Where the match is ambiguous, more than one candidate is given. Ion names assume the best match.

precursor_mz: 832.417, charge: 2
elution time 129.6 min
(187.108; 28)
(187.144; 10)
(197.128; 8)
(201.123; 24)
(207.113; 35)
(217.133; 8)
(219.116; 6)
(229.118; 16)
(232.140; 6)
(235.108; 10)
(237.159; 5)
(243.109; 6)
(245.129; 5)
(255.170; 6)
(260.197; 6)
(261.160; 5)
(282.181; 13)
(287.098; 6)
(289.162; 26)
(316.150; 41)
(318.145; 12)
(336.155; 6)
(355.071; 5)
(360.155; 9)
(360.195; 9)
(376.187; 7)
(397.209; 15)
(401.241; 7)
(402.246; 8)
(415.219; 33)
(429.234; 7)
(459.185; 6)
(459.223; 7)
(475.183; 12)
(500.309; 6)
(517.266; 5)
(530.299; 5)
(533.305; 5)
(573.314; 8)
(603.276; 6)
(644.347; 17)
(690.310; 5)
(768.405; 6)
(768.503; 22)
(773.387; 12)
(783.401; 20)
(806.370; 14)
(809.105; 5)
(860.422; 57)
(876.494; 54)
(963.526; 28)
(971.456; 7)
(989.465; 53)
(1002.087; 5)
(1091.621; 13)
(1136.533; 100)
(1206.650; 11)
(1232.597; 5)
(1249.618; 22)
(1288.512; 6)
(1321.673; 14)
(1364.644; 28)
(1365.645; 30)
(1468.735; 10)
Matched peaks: 187.108 [b2], 201.123 [int SI], 229.118 [int ID], 232.140 [y2], 243.109 [int NQ], 261.160 [int IF], 282.181 [b3-H2O], 289.162 [y3], 316.150 [int SID], 376.187 [int DIF], 397.209 [b4-H2O], 402.246 [y4], 415.219 [b4], 429.234 [int SIDI], 459.185 [int SENQ], 530.299 [y5], 644.347 [y6], 773.387 [y7], 860.422 [y8], 971.456 [y9-H2O], 989.465 [y9], 1136.533 [y10], 1232.597 [y11-NH3], 1249.618 [y11], 1364.644 [y12], 1365.645 [y12 isotope]
Possible identities: {"VSIDIFESENQIGGR": 0.99}
Formula: C71H114N20O26
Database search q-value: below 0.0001
Protein match: Amine oxidase domain-containing protein (CT1357, Q8KCQ6)
Protein positions: 24-38
Organism: Chlorobaculum tepidum
Precursor neutral mass: 1662.819 Da
Order taken from the database: V1-S2, G14-R15

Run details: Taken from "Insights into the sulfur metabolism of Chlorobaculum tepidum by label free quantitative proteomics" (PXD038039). Species sampled: Chlorobaculum tepidum TLS. The proteins underwent trypsin digestion. Fragmentation method: HCD.